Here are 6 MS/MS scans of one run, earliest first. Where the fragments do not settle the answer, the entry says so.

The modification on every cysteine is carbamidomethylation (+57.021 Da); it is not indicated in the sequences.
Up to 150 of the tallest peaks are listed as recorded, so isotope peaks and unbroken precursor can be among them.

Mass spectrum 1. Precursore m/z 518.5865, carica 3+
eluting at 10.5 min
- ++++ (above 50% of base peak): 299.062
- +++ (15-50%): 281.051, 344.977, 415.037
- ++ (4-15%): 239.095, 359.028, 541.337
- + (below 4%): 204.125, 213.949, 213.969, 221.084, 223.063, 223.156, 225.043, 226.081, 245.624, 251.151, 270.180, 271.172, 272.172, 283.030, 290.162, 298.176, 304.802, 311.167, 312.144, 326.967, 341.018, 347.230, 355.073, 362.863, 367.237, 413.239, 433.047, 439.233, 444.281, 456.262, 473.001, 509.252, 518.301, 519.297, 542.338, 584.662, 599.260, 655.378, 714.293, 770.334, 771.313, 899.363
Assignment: HLSTCDGQNPPK(+72.02)K
Certainty: speculative
Interpreted peaks:
223.156 → a2+
251.151 → b2+
271.172 → y4++
347.230 → y2+
439.233 → b4+
444.281 → y3+
541.337 → y4+
542.338 → y4+ M+1
599.260 → b5+
655.378 → y5+
714.293 → b6+
771.313 → b7+
899.363 → b8+

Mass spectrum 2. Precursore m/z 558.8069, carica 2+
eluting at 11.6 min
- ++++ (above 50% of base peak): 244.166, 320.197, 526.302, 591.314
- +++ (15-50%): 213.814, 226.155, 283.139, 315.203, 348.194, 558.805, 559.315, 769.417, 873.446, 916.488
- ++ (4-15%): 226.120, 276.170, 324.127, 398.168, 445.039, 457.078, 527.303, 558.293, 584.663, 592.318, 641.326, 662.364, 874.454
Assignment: K(+72.02)FKDPNAPK
Certainty: good
Theoretical neutral mass: 1115.5975 Da | Matched intensity: 83% | Backbone bonds with an ion: 6 of 8 | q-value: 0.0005
Interpreted peaks:
226.155 → y2-H2O+
244.166 → y2+
276.170 → FK internal
283.139 → PNA internal
315.203 → y3+
320.197 → a2+
348.194 → b2+
398.168 → DPNA internal
526.302 → y5+
527.303 → y5+ M+1
558.805 → precursor++
591.314 → b4+
592.318 → b4+ M+1
641.326 → y6+
769.417 → y7+
873.446 → b7+
874.454 → b7+ M+1
916.488 → y8+

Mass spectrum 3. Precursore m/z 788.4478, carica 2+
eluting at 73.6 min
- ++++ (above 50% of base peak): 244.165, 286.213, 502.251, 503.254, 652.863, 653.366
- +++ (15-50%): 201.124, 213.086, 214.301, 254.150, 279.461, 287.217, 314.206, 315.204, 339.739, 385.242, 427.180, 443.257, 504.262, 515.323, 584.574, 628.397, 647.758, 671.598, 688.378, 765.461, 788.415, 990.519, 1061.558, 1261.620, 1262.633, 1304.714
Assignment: VTAPDVDLHLK(+72.02)APK
Certainty: fair
Interpreted peaks:
201.124 → b2+
213.086 → PD internal
244.165 → y2+
254.150 → b3-H2O+
286.213 → LK(+72.02)-CO internal
314.206 → LK(+72.02) internal
315.204 → y3+
385.242 → LK(+72.02)A internal
427.180 → PDVD internal
515.323 → y4+
628.397 → y5+
652.863 → y11++
653.366 → y11++ M+1
688.378 → y12++
765.461 → y6+
1061.558 → b10+
1304.714 → y11+

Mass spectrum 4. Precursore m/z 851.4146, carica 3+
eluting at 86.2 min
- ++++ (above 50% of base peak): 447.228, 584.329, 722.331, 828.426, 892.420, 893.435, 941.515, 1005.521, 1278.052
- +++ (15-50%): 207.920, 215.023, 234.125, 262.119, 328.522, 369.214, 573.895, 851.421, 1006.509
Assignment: NFSDNQLQEGK(+72.02)NVIGLQM(+15.99)GTNR as its M+1 isotope
Certainty: tentative
Interpreted peaks:
234.125 → a2+
262.119 → b2+
447.228 → y4+
722.331 → y6+
892.420 → y8+
941.515 → y9-CH4SO+
1005.521 → y9+

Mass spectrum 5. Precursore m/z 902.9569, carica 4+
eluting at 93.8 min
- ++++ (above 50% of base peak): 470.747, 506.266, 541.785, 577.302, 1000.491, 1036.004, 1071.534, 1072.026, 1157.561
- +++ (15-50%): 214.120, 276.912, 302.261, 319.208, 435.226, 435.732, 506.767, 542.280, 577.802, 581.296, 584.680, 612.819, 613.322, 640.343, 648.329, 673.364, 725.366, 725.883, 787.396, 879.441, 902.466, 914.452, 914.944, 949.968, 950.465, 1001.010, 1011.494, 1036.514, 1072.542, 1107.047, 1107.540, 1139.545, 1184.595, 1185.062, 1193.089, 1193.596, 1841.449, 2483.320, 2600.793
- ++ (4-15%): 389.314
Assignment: LAQQQASAAAAAAAATAAATAATTTSAGVSHQNPSK(+72.02)NR
Certainty: speculative
Interpreted peaks:
214.120 → AAA internal
640.343 → b6+
648.329 → y11++
673.364 → y5+
787.396 → y6+
914.452 → y17++
949.968 → y18++
950.465 → y18++ M+1
1000.491 → y19++
1036.004 → y20++
1036.514 → y20++ M+1
1071.534 → y21++
1107.047 → y22++
1107.540 → y22++ M+1
1139.545 → y9+
1157.561 → y23++
1184.595 → y24-NH3++
1193.089 → y24++
1193.596 → y24++ M+1

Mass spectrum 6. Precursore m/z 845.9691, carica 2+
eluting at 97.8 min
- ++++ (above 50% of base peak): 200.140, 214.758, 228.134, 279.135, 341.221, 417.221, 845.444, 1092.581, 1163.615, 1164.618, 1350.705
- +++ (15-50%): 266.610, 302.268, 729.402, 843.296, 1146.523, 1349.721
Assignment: NLLSVAYK(+72.02)NVVGGQR as its M+1 isotope
Certainty: tentative
Interpreted peaks:
200.140 → a2+
228.134 → b2+
341.221 → b3+
417.221 → y4+
729.402 → y7+
1092.581 → y9+
1163.615 → y10+
1164.618 → y10+ M+1
1349.721 → y12+

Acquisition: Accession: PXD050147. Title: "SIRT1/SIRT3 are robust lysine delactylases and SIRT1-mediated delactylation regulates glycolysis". The biological material was derived from Homo sapiens. Recorded for this sample: strain: HepG2; material: cells; health: hepatoblastoma; genotype: wild type; extract: lysine lactylation peptide enrichment (pan anti-Kla). For digestion, trypsin was used. The fragmentation method was HCD, and the measurements were made on Q Exactive HF.